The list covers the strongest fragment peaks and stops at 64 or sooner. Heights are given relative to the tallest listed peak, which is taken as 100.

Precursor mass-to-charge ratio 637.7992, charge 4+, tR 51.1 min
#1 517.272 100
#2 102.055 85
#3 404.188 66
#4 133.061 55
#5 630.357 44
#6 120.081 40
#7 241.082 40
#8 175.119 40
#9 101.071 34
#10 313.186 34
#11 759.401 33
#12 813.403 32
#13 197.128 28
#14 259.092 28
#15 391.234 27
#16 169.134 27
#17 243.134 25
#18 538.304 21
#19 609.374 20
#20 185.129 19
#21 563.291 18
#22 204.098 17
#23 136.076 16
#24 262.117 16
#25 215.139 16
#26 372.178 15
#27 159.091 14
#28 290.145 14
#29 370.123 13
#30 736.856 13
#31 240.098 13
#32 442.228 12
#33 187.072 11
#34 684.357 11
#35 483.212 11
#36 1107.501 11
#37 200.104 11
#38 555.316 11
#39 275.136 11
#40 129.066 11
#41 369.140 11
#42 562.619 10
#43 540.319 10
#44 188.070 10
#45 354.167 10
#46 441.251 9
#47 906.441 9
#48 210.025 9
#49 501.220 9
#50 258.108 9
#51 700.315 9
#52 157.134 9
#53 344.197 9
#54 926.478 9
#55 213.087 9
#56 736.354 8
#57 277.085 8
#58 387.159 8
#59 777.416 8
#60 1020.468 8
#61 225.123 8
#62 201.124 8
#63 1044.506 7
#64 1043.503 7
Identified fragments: {"y1 +R": 175.119, "y2 +D": 290.145, "y3 +N": 404.188, "y4 +L": 517.272, "y5 +L": 630.357, "y6 +E": 759.401, "y7 +M[+15.9949]": 906.441, "y8 +N": 1020.468, "y9 +S": 1107.501, "b2 +IA": 185.129, "b3 +Q": 313.186, "b5 +LE": 555.316, "b6 +E": 684.357, "b7 +E": 813.403, "b8 +L": 926.478, "y3-NH3": 387.159, "a2": 157.134, "int(LEE-H2O)": 354.167, "int(LEE)": 372.178, "int(AQLE)": 442.228, "int(LEEE)": 501.220, "imm. Q": 101.071, "imm. E": 102.055}
ID: IAQLEEELEEEQSNM[+15.9949]ELLNDR 0.99
Monoisotopic mass: 2547.1646 Da | Precursor error: +1.2 ppm | Share of listed intensity explained: 49% | Cleavages seen: 15 of 20 | Source protein: Myosin-10 (Myh10, Q61879) | Residues: 1738-1758 | Taxon: Mus musculus

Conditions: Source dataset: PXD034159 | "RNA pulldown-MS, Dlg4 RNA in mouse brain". The sample analysed here came from Mus musculus. Experimental condition: material: brain lysate; extract: RNA pulldown eluate (biotin elution). Digested with trypsin. These spectra were measured on Q Exactive HF.